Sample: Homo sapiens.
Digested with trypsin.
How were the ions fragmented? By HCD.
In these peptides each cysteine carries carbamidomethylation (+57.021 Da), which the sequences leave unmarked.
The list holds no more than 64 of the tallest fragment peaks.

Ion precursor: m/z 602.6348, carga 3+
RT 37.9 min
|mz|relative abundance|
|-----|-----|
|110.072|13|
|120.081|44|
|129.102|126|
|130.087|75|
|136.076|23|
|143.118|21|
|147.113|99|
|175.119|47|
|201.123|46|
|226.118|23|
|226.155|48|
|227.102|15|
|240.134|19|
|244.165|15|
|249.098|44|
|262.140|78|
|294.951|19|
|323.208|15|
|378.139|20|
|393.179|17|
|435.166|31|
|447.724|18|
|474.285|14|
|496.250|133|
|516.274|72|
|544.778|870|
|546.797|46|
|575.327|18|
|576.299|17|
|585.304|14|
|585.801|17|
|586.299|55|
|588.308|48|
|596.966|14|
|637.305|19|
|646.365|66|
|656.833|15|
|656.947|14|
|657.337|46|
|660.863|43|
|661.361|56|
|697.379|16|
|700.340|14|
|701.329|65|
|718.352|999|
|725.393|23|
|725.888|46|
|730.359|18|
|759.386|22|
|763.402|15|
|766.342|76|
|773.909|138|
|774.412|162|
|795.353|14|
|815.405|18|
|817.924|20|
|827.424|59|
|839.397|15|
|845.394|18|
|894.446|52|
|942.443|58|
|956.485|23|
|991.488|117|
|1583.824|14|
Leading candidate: RLFGEDPPKEMLMDK
Conf.: 0.99
Modified residues: none; Theoretical neutral mass: 1804.8852 Da; Mass error: -1.4 ppm; Bonds covered: 9 of 14; Protein: Retinoblastoma-like protein 1 (RBL1, P28749); Organism: Homo sapiens
Assignments:
718.35  b6
544.78  y9++
496.25  y8++
129.10  y1-H2O
991.49  y8
147.11  y1
262.14  y2
766.34  y6
130.09  y1-NH3
701.33  b6-NH3
586.30  b5-NH3
894.45  y7
226.16  int PK
120.08  immonium F
637.31  y5
815.41  b7
447.72  y7++
730.36  int PKEMLM
393.18  y3
585.80  b10++ isotope
576.30  b10-H2O++
323.21  int PPK
585.30  b10++
700.34  b6-H2O
596.97  prec-NH3+++
474.29  b4